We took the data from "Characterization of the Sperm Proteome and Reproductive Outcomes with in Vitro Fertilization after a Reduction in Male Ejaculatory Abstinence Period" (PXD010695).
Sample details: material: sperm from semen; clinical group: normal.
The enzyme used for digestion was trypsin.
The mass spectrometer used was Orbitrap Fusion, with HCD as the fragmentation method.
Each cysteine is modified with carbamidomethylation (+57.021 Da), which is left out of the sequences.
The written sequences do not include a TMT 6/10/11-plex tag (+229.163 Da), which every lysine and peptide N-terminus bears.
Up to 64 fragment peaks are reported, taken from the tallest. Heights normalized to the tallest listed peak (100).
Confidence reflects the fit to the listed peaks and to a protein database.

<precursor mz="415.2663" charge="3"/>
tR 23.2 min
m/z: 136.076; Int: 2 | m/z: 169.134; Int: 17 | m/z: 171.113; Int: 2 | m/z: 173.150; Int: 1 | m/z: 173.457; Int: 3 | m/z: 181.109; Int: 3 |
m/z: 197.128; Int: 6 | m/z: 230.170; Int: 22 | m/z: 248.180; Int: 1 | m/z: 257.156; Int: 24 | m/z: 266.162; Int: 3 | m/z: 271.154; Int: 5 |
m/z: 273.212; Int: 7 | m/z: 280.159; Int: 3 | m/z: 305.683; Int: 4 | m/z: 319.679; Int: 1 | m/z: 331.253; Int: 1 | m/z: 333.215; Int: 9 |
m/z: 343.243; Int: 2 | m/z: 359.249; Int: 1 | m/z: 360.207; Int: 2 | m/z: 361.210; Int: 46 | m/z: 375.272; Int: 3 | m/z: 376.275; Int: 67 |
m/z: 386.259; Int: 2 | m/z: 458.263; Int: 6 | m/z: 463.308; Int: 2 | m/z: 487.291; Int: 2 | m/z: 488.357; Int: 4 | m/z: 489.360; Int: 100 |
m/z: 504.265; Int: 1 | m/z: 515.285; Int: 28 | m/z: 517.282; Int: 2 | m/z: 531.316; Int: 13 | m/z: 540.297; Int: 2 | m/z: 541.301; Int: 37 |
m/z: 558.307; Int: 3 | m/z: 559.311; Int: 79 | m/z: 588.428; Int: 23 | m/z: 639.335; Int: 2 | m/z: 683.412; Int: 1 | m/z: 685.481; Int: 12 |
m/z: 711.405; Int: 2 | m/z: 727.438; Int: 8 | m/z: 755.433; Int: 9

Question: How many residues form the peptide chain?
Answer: Number of residues: 7.

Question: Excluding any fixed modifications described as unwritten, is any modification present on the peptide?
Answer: No, nothing to report.

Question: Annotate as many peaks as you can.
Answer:
- internal PV-CO, 169.134
- internal PV, 197.128
- cleaved tag, 230.170
- a1, 333.215
- y4^2, 343.243
- y1-NH3, 359.249
- b1, 361.210
- y1, 376.275
- b2, 458.263
- y2, 489.360
- a3, 531.316
- b3-H2O, 541.301
- b3, 559.311
- y3, 588.428
- y4, 685.481
- a5, 727.438
- b5, 755.433

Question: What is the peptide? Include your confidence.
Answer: MPTPVIK (prob. 99%)